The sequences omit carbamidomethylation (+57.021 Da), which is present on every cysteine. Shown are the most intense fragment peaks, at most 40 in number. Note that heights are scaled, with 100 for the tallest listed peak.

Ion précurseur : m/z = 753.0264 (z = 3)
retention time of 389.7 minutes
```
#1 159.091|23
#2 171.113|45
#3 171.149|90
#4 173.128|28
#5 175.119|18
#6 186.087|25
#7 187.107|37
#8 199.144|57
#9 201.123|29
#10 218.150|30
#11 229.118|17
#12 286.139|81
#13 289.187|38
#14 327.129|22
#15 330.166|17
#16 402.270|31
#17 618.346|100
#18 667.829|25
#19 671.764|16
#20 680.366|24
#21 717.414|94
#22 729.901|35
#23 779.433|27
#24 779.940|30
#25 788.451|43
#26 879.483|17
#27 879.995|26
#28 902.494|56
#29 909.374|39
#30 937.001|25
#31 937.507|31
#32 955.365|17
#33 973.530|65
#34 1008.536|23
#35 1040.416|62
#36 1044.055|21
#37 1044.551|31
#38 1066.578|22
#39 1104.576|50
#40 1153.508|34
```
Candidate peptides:
  VVYGGGCSEMLMANAVSELAAK (very high)
Mods: only the fixed ones
Monoisotopic mass: 2256.0589 Da
Matched intensity: 63%
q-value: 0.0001
Source protein: T-complex protein 1 subunit beta (TRIADDRAFT_61824, B3SC24)
Location: 437-458
Order not shown by the fragments: Y3-E9, S17-E18, A21-K22
Marked peaks: 171.113 internal-AV, 171.149 a2+, 186.087 internal-AN, 187.107 internal-VS, 199.144 b2+, 201.123 y2-NH3+, 218.150 y2+, 289.187 y3+, 330.166 internal-SEL, 402.270 y4+, 618.346 y6+, 717.414 y7+, 788.451 y8+, 902.494 y9+, 909.374 b9+, 973.530 y10+, 1040.416 b10+, 1104.576 y11+, 1153.508 b11+

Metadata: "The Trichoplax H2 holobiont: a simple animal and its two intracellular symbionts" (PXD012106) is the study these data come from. Sample from Trichoplax sp. H2. Sample conditions: material: whole animals. The digesting enzyme was trypsin. MS/MS on Q Exactive, fragmentation by HCD.